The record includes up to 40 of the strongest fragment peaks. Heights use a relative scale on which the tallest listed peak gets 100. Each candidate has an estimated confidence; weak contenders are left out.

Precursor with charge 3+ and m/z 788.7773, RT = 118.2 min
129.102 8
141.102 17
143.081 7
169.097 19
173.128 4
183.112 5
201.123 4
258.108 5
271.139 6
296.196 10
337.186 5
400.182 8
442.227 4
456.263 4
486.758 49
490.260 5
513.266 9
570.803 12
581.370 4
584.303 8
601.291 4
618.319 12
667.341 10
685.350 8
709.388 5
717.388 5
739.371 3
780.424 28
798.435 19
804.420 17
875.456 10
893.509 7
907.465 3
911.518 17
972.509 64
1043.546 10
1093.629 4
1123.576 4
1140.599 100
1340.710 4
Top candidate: AAQELATLLLSLPAPASVQQQSK 99%
Modified residues: none; Chemical formula: C104H178N28O34; Monoisotopic mass: 2363.3060 Da; Bonds covered: 17 of 22; Specificity: one end was not made by the enzyme
Matched peaks: y4 = 490.26 | y5 = 618.32 | y6 = 717.39 | y7 = 804.42 | y8 = 875.46 | y9 = 972.51 | y9++ = 486.76 | y10 = 1043.55 | y11 = 1140.60 | y11++ = 570.80 | y13 = 1340.71 | b2 = 143.08 | b3 = 271.14 | b4 = 400.18 | b5 = 513.27 | b6 = 584.30 | b7 = 685.35 | b8 = 798.44 | b9 = 911.52 | y1-H2O = 129.10 | y5-NH3 = 601.29 | y11-NH3 = 1123.58 | b7-H2O = 667.34 | b8-H2O = 780.42 | b9-H2O = 893.51 | b11-H2O = 1093.63 | int. PA-CO = 141.10 | int. PA = 169.10 | int. LS-CO = 173.13 | int. LS-H2O = 183.11 | int. LS = 201.12 | int. QE = 258.11 | int. PAPA = 337.19 | int. AQEL = 442.23

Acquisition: Protein digestion was performed with trypsin. Spectra from Orbitrap Exploris 480, fragmentation method HCD.